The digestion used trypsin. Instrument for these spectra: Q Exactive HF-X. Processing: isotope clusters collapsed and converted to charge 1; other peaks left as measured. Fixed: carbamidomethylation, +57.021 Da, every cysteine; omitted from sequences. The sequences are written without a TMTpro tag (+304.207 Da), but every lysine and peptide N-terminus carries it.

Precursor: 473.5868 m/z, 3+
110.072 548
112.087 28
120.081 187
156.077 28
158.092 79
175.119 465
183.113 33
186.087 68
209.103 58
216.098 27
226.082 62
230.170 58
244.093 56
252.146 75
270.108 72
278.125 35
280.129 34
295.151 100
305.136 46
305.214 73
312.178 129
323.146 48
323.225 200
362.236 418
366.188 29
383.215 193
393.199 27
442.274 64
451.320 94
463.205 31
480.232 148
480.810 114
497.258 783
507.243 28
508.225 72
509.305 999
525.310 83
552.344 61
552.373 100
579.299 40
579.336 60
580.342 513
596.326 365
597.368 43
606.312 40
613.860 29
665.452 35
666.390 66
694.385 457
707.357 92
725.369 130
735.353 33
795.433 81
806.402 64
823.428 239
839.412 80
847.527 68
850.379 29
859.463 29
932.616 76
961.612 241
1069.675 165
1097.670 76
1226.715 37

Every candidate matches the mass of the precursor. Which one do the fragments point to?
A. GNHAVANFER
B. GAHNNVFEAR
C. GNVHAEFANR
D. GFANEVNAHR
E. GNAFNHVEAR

D
How many b and y ions match? 4 for A, 3 for B, 3 for C, 12 for D and 4 for E.

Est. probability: 99%
Annotation:
110.072 immonium H
112.087 immonium R-NH3
120.081 immonium F
158.092 y1-NH3+
175.119 y1+
186.087 AN internal
209.103 AH internal
216.098 NE-CO internal
226.082 NE-H2O internal
244.093 NE internal
295.151 y2-NH3+
305.214 cleaved tag
312.178 y2+
323.146 NAH internal
362.236 b1+
366.188 y3-NH3+
383.215 y3+
480.232 y4-NH3+
497.258 y4+
509.305 b2+
552.344 a3+
579.299 y5-NH3+
580.342 b3+
596.326 y5+
666.390 a4+
694.385 b4+
707.357 y6-H2O+
725.369 y6+
795.433 a5+
806.402 b5-NH3+
823.428 b5+
839.412 y7+